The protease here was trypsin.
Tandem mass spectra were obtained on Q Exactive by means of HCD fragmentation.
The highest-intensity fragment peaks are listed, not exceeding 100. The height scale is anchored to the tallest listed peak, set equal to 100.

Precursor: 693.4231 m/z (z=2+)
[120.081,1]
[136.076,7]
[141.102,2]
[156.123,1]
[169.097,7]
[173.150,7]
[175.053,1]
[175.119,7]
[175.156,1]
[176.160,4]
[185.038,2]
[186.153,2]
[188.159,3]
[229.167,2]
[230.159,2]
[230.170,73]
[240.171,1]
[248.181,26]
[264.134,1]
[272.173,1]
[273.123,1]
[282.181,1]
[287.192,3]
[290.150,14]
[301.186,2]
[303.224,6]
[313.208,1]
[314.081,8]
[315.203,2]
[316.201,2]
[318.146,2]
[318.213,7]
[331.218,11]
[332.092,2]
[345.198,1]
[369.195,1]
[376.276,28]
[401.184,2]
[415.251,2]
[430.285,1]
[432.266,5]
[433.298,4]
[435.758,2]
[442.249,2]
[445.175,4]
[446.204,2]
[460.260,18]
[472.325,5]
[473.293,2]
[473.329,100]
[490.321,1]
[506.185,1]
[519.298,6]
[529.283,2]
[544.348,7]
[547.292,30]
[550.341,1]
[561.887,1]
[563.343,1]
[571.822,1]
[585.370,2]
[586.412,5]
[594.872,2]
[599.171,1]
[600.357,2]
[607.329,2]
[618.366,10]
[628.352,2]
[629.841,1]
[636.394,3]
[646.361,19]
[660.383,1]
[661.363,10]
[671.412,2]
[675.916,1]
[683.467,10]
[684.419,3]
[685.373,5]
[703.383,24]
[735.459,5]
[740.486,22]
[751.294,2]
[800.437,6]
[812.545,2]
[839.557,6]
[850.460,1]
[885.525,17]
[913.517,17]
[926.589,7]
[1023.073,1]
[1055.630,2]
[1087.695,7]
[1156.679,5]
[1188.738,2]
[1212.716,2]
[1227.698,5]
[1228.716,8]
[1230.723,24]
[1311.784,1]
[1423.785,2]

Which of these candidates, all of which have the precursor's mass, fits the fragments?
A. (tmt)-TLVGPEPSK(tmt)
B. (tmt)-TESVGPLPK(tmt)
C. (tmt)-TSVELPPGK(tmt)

(tmt)-TESVGPLPK(tmt) (B). Matched ions (b and y): 4 for A, 15 for B and 6 for C.

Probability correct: 0.99
Peak assignments:
473.329,y2
230.170,tag ion
547.292,b3
376.276,y1
703.383,b5
740.486,y5
646.361,b4
460.260,b2
885.525,a7
913.517,b7
331.218,b1
683.467,y4
618.366,a4
926.589,y7
839.557,y6
303.224,a1
519.298,a3
800.437,b6
685.373,b5-18
432.266,a2
586.412,y3
684.419,parent-18^2+
529.283,b3-18
1055.630,y8
628.352,b4-18
442.249,b2-18